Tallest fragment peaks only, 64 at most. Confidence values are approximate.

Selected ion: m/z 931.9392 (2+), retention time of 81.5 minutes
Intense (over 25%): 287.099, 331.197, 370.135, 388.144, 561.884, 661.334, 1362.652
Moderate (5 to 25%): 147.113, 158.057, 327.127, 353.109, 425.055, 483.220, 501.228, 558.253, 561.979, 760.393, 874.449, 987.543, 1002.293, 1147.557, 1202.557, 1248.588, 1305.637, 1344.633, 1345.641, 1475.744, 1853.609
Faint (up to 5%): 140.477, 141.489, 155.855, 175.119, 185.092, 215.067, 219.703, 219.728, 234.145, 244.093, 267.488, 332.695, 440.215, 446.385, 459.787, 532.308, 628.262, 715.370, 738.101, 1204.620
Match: [Carbamyl]-NETLGGTC[Carbamidomethyl]LNVGC[Carbamidomethyl]IPSK
Match probability: 99%
Not ruled out: none close
Precursor error: -1.3 ppm | Species: Homo sapiens
What each peak is:
y3: 331.197
y13: 1362.652
b3-H2O: 370.135
y6: 661.334
b3: 388.144
b2: 287.099
y8: 874.449
y10: 1147.557
b4-H2O: 483.220
b11: 1202.557
y14: 1475.744
y12: 1305.637
y13-NH3: 1345.641
y9: 987.543
b1: 158.057
b4: 501.228
y7: 760.393
y13-H2O: 1344.633
y1: 147.113
y11: 1248.588
b5: 558.253
y2: 234.145
int PS: 185.092

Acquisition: Sample source (organism): Homo sapiens. Digestion enzyme: trypsin. For these spectra the fragmentation method was HCD.